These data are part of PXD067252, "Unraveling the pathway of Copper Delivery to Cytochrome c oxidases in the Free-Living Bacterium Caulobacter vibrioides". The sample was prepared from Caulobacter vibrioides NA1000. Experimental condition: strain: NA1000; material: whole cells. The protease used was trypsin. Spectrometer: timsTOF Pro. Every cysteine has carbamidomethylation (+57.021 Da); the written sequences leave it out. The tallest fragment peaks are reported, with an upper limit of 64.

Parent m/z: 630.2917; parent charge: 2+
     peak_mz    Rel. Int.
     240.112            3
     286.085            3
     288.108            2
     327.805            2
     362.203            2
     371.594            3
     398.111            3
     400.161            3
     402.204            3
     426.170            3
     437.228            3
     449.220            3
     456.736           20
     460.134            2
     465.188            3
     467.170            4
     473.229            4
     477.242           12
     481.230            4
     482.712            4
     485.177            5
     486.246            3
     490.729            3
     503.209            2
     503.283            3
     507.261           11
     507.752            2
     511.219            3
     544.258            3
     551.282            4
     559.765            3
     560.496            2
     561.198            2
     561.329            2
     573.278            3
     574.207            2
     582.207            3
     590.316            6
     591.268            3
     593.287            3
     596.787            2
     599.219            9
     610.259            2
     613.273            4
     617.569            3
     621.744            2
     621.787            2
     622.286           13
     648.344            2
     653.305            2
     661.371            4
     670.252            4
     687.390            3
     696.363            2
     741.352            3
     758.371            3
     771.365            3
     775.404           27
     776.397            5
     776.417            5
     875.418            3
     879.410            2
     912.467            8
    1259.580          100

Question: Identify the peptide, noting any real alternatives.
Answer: {"DMTHNAISNTR": "99%"}

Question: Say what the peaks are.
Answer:
y8++	456.736
b4-H2O	467.170
y4	477.242
b4	485.177
y9++	507.261
b5-NH3	582.207
y5	590.316
b5	599.219
precursor-NH3++	621.787
y6	661.371
b6	670.252
y7-NH3	758.371
y7	775.404
y8	912.467
precursor	1259.580

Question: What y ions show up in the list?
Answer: y4, y5, y6, y7, y8 and y9.

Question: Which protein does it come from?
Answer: TonB-dependent outer membrane receptor (CCNA_01034, A0A0H3C8G9), residues 570 to 580.

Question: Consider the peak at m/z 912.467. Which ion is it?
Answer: m/z 912.467 is assigned as y8, that is, the last 8 residues (HNAISNTR), charge 1+.

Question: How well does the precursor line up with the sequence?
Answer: Calculated m/z 630.2935 implies an error of -2.8 ppm.